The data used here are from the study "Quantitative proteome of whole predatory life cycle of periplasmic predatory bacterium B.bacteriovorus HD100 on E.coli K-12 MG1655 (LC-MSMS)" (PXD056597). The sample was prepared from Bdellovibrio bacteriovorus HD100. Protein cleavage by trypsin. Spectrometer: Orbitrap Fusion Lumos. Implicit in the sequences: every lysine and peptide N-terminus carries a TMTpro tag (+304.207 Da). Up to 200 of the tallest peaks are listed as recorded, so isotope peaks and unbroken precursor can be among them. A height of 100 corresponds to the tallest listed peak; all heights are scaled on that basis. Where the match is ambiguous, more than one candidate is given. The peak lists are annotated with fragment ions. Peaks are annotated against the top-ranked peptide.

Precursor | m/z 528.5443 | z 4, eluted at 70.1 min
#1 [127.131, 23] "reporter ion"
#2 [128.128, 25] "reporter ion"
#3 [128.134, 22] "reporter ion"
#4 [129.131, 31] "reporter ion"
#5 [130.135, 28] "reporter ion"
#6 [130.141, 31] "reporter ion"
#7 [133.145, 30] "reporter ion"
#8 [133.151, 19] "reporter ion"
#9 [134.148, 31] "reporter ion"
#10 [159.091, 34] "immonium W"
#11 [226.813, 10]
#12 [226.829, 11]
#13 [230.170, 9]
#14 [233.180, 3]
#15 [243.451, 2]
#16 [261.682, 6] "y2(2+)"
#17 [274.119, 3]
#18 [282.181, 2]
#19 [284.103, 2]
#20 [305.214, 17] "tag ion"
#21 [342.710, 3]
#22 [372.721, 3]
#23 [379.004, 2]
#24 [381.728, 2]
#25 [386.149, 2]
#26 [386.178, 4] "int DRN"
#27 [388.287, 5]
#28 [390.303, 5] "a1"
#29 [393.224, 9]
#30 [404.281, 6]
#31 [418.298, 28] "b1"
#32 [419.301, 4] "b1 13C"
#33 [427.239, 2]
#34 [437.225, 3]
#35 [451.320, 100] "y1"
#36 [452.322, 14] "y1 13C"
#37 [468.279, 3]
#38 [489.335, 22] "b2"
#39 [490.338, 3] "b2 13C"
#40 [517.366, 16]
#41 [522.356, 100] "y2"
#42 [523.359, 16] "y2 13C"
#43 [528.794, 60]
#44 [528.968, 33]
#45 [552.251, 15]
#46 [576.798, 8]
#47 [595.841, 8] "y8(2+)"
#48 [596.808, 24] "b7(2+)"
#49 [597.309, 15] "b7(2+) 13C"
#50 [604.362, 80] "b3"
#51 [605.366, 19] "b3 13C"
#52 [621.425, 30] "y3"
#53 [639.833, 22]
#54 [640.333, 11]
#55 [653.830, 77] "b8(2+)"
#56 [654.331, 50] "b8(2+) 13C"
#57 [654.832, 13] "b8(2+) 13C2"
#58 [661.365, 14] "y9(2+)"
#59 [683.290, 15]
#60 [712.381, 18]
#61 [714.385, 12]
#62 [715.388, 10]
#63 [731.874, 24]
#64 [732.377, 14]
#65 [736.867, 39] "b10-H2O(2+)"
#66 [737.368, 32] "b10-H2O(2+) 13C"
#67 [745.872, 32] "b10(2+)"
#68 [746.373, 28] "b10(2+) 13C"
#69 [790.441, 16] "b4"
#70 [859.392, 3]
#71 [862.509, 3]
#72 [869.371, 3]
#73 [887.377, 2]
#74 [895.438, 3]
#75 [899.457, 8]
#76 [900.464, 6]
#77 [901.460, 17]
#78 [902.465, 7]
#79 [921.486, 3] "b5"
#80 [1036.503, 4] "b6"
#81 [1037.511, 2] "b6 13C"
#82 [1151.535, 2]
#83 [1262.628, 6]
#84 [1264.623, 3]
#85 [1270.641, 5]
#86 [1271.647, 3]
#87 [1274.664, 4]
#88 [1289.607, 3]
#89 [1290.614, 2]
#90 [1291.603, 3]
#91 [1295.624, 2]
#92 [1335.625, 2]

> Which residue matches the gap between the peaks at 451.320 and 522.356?
The difference is 71.036, which corresponds to alanine (A), residue mass 71.037.

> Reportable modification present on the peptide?
No.

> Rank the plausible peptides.
1. LADWMDRNPSVAK	99%